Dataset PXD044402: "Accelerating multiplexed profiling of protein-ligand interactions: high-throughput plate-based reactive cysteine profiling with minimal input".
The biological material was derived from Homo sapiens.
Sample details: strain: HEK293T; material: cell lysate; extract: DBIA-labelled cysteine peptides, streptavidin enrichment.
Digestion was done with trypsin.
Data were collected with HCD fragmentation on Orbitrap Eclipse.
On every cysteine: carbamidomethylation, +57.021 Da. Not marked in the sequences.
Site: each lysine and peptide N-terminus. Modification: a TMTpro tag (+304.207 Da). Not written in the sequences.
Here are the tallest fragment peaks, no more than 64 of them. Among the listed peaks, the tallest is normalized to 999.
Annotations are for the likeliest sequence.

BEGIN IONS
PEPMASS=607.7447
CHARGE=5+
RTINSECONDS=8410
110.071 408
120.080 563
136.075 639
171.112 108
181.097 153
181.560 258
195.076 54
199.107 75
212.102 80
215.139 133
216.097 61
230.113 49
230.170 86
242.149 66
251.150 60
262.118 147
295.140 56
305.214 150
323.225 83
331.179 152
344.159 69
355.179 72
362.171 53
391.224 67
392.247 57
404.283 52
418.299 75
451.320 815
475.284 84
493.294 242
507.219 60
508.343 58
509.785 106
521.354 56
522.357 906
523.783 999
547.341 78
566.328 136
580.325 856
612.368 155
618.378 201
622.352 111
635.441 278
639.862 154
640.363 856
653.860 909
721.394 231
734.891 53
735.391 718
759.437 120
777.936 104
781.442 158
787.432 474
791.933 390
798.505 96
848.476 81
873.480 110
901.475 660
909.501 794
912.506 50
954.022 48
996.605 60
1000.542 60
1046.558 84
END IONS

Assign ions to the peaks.
451.320 = y(1); 522.357 = y(2); 635.441 = y(3); 798.505 = y(4); 996.605 = y(6); 418.299 = b(1); 547.341 = b(2); 618.378 = b(3); 781.442 = b(4); 909.501 = b(5); 1046.558 = b(6); 523.783 = b(6)++; 580.325 = b(7)++; 653.860 = b(8)++; 735.391 = b(9)++; 791.933 = b(10)++; 848.476 = b(11)++; 912.506 = b(12)++; 954.022 = b(13)-H2O++; 171.112 = PT-CO internal; 181.097 = PT-H2O internal; 199.107 = PT internal; 212.102 = NP internal; 216.097 = TN internal; 230.113 = QT internal; 242.149 = LQ internal; 251.150 = HL internal; 344.159 = QTN internal; 362.171 = PTY internal; 110.071 = imm H; 120.080 = imm F; 136.075 = imm Y; 305.214 = whole tag

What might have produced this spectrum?
1) LEAYQHLFYLLQTNPTYLAK, probability 99%

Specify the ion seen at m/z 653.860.
The ion observed at m/z 653.860 is b(8)++. It represents the first 8 residues (LEAYQHLF), charge 2+.

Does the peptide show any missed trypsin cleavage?
No.

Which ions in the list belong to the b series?
b1, b2, b3, b4, b5, b6, b7, b8, b9, b10, b11 and b12.